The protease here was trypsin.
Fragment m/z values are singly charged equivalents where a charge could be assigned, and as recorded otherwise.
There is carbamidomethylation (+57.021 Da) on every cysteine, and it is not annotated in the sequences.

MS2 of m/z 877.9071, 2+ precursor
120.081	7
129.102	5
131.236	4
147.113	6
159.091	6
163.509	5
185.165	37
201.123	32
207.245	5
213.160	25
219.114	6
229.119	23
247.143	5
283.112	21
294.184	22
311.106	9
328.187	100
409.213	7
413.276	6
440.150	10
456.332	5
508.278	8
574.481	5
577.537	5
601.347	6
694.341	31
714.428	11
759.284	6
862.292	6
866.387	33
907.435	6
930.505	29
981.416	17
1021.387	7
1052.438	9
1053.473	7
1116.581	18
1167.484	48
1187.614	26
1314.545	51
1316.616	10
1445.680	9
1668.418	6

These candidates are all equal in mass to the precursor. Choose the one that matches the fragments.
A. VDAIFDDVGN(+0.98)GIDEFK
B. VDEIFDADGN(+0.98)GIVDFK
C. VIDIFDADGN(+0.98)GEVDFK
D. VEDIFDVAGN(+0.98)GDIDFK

VIDIFDADGN(+0.98)GEVDFK (C).

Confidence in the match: very strong, 98%
Fragment annotation:
| m/z | ion |
|---|---|
| 147.113 | y1 |
| 294.184 | y2 |
| 409.213 | y3 |
| 508.278 | y4 |
| 694.341 | y6 |
| 866.387 | y8 |
| 981.416 | y9 |
| 1167.484 | y11 |
| 1314.545 | y12 |
| 213.160 | b2 |
| 328.187 | b3 |
| 129.102 | y1-H2O |
| 185.165 | a2 |
| 201.123 | internal ID-CO |
| 229.119 | internal ID |
| 120.081 | F immonium |